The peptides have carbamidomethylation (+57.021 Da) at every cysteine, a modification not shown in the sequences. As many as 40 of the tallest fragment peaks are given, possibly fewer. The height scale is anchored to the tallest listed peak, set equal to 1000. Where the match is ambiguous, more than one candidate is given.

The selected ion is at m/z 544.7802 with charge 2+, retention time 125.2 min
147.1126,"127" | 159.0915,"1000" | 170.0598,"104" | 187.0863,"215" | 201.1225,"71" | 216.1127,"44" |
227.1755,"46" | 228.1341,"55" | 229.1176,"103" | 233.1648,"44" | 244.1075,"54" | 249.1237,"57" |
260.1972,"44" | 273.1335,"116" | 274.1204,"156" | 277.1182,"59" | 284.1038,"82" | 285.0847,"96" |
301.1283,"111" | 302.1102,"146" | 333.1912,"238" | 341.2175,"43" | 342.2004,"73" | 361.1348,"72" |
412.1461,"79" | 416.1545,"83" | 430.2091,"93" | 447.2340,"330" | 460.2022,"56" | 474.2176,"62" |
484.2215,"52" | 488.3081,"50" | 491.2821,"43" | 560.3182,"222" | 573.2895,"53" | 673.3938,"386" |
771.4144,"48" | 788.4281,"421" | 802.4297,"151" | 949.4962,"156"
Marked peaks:
y1 +K	147.1126
y2 +W	333.1912
y3 +N	447.2340
y4 +I	560.3182
y6 +DL	788.4281
b3 +GGW	301.1283
b4 +D	416.1545
y3-NH3	430.2091
a3	273.1335
int(DL-CO)	201.1225
int(GW-CO)	216.1127
int(LI)	227.1755
int(IN)	228.1341
int(DL)	229.1176
int(GW)	244.1075
int(WD-CO)	274.1204
int(WD)	302.1102
int(LIN)	341.2175
int(DLI)	342.2004
W immonium	159.0915
Best hit: GGWDLINWK 99%
Mods: none; Elemental formula: C52H73N13O13; Calculated mass: 1087.5451 Da; Error: +0.7 ppm; Bond coverage: 6 of 8; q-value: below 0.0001; Source protein: Cis/trans isomerase (cti, Q6MMH8); Location: 623-631; Taxon: Bdellovibrio bacteriovorus; Residues the ladder does not order: G1-W3

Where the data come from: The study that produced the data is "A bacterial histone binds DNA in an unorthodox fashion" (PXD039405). Conditions of this sample: organism: Bdellovibrio bacteriovorus; material: cells; extract: whole cell extract; method: Q Exactive, HCD, 120 min gradient. Digest: trypsin. Dissociation method: HCD.